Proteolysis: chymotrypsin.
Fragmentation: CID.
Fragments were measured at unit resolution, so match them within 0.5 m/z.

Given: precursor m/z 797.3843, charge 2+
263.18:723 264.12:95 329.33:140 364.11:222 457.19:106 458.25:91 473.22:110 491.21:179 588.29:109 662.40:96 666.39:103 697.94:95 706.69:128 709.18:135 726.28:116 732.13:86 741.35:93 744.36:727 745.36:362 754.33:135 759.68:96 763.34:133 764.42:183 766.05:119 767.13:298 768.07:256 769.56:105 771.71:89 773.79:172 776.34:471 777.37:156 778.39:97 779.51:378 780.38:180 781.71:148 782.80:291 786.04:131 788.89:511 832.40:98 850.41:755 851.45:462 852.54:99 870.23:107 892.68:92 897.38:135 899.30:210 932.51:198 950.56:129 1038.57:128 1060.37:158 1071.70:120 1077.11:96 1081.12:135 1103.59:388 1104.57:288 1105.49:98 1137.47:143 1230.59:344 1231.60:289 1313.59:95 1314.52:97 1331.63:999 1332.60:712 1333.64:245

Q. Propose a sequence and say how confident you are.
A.
- ATTGC(cam)PGVSTQGLTPF	99%

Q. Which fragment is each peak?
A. b14 1331.63; y8 850.41; b8 744.36; y2 263.18; b14 isotope 1332.60; y8 isotope 851.45; y11 1103.59; b8 isotope 745.36; b13 1230.59; b13 isotope 1231.60; y11 isotope 1104.57; y3 364.11; b10 or y9-17 932.51; b5 491.21; b11 1060.37; y7 763.34; b8-18 726.28; b5-18 473.22; b6 588.29; y8-18 832.40; b14-17 1314.52; y6 662.40; b14-18 1313.59

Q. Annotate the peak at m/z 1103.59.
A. m/z 1103.59 = y11; the last 11 residues (PGVSTQGLTPF), charge 1+.